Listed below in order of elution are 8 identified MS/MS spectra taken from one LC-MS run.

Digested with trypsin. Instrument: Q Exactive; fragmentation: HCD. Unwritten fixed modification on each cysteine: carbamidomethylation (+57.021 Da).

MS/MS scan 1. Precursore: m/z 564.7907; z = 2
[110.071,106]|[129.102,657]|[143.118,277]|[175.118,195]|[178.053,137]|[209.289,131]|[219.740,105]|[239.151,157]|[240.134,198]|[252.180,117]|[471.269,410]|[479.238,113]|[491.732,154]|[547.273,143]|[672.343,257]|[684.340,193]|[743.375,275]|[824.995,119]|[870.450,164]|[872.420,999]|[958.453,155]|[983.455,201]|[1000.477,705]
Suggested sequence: KQEASNPAGAR
Est. probability: 0.99
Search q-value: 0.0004 | Neutral mass: 1127.567 Da | Order not fixed by the main ion series: S5-N6, P7-A10
Peak labels:
mz,ion
175.118,y1
471.269,y5
672.343,y7
743.375,y8
872.420,y9
1000.477,y10
983.455,y10-NH3
491.732,y10-H2O^2
239.151,b2-H2O
240.134,b2-NH3

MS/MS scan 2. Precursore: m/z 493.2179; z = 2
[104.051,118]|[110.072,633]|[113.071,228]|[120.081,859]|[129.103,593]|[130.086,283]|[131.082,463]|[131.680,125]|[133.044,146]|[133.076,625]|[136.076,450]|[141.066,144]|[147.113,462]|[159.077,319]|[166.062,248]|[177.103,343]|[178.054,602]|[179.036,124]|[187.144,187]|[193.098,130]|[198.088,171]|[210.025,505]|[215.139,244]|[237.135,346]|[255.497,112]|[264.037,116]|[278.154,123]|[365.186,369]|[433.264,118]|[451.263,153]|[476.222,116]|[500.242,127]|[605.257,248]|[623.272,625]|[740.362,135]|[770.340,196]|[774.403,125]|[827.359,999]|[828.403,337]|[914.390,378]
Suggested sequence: ASGFEESMK
Est. probability: 0.99
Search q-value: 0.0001 | Neutral mass: 984.421 Da | Order not fixed by the main ion series: none
Peak labels:
mz,ion
147.113,y1
278.154,y2
365.186,y3
623.272,y5
770.340,y6
827.359,y7
914.390,y8
159.077,b2
129.103,y1-H2O
130.086,y1-NH3
476.222,y4-H2O
605.257,y5-H2O
141.066,b2-H2O
198.088,b3-H2O
131.082,a2
104.051,immonium M
120.081,immonium F

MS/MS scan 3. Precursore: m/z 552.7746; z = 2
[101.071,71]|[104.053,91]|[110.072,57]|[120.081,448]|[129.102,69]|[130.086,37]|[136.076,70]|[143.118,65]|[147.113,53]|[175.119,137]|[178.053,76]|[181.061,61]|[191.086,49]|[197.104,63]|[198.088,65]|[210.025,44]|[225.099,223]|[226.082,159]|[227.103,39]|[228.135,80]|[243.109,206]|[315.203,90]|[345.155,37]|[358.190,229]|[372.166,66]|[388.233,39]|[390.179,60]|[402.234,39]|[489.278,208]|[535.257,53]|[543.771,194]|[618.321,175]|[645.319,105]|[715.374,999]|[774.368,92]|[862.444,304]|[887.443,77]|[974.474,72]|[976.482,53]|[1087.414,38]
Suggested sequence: QNFPETNVR
Est. probability: 0.99
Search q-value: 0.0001 | Neutral mass: 1103.535 Da | Order not fixed by the main ion series: N7-V8
Peak labels:
mz,ion
175.119,y1
388.233,y3
489.278,y4
618.321,y5
715.374,y6
358.190,y6^2
862.444,y7
976.482,y8
243.109,b2
390.179,b3
225.099,b2-H2O
226.082,b2-NH3
372.166,b3-H2O
101.071,a1
543.771,prec-H2O^2
227.103,internal PE
120.081,immonium F

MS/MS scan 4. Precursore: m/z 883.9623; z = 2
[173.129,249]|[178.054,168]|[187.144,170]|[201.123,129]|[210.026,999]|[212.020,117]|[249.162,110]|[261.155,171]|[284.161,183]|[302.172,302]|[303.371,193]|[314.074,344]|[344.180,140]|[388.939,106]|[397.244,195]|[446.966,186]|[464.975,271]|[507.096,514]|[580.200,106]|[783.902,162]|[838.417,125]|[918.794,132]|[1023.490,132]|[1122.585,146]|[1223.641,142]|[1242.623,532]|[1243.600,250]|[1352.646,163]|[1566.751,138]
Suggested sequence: SITIETVDKDKFENK
Est. probability: 0.90
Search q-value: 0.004 | Neutral mass: 1765.910 Da | Order not fixed by the main ion series: S1-I2, V7-E13, N14-K15
Peak labels:
mz,ion
261.155,y2
1122.585,y9
1223.641,y10
1352.646,y11
783.902,y13^2
201.123,b2
302.172,b3
284.161,b3-H2O
397.244,b4-H2O
173.129,a2
344.180,internal TIE

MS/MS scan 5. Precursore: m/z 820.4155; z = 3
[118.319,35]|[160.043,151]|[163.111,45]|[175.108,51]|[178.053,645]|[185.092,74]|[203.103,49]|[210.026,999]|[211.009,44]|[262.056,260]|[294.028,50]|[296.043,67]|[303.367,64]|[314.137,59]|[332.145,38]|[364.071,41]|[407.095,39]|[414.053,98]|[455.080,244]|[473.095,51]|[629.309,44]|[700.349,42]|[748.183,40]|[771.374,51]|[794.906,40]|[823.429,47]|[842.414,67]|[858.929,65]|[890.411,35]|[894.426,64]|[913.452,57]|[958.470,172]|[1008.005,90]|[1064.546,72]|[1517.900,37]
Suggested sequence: TTELVGAAAGPHGAEALAAAAGSFYR
Est. probability: 0.90
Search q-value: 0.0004 | Neutral mass: 2458.225 Da | Order not fixed by the main ion series: G6-A8, A9-G10, P11-L17, G22-R26
Peak labels:
mz,ion
629.309,y5
700.349,y6
771.374,y7
842.414,y8
913.452,y9
794.906,y16^2
858.929,y18^2
958.470,y21^2
1008.005,y22^2
1064.546,y23^2
203.103,b2
332.145,b3
185.092,b2-H2O
314.137,b3-H2O
175.108,a2

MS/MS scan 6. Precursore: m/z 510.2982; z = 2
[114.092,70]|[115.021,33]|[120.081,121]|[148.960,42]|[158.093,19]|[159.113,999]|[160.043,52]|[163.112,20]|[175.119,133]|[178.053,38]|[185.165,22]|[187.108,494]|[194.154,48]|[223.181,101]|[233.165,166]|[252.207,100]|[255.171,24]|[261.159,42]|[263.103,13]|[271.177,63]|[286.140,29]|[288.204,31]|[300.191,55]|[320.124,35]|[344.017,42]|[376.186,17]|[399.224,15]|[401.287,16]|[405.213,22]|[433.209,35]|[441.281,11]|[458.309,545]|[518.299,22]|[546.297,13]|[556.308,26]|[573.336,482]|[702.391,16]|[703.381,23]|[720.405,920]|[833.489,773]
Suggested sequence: SVIFDGILR
Est. probability: 0.99
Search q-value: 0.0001 | Neutral mass: 1018.582 Da | Order not fixed by the main ion series: S1-V2
Peak labels:
mz,ion
175.119,y1
288.204,y2
401.287,y3
458.309,y4
573.336,y5
720.405,y6
833.489,y7
187.108,b2
300.191,b3
158.093,y1-NH3
271.177,y2-NH3
441.281,y4-NH3
556.308,y5-NH3
702.391,y6-H2O
703.381,y6-NH3
159.113,a2
233.165,internal IF-CO
261.159,internal IF
263.103,internal FD
286.140,internal DGI
320.124,internal FDG
376.186,internal IFD
399.224,internal DGIL
433.209,internal IFDG
120.081,immonium F

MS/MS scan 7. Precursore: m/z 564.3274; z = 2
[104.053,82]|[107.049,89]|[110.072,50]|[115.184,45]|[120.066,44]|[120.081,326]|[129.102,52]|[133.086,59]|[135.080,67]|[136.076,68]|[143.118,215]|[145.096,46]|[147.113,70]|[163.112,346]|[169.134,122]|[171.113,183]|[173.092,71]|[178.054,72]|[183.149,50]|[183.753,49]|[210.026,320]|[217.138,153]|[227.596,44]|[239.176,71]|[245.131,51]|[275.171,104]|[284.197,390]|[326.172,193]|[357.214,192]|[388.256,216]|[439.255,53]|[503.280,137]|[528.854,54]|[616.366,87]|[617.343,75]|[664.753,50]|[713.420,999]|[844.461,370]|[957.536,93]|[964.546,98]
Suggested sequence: GLIMPLDLGAK
Est. probability: 0.99
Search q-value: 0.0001 | Neutral mass: 1126.640 Da | Order not fixed by the main ion series: G1-L2, G9-A10
Peak labels:
mz,ion
147.113,y1
275.171,y3
388.256,y4
503.280,y5
616.366,y6
713.420,y7
357.214,y7^2
844.461,y8
957.536,y9
171.113,b2
284.197,b3
129.102,y1-H2O
143.118,a2
217.138,internal IM-CO
245.131,internal IM
326.172,internal PLD
439.255,internal PLDL
104.053,immonium M

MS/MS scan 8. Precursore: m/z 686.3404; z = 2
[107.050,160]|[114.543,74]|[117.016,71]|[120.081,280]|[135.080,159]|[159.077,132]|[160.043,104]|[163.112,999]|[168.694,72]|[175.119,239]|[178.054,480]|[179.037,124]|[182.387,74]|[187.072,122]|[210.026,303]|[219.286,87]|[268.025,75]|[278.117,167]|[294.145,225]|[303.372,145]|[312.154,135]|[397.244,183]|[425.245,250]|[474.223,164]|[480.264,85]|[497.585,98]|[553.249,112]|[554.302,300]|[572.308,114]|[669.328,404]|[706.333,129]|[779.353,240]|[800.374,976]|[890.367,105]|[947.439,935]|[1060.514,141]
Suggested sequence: (pyro)-QTVLFMDEIHR
Est. probability: 0.99
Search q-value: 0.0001 | Neutral mass: 1370.666 Da | Order not fixed by the main ion series: Q1-V3, E8-I9
Peak labels:
mz,ion
175.119,y1
554.302,y4
669.328,y5
800.374,y6
947.439,y7
474.223,y7^2
312.154,b3
425.245,b4
572.308,b5
1060.514,b9
294.145,b3-H2O
397.244,a4
120.081,immonium F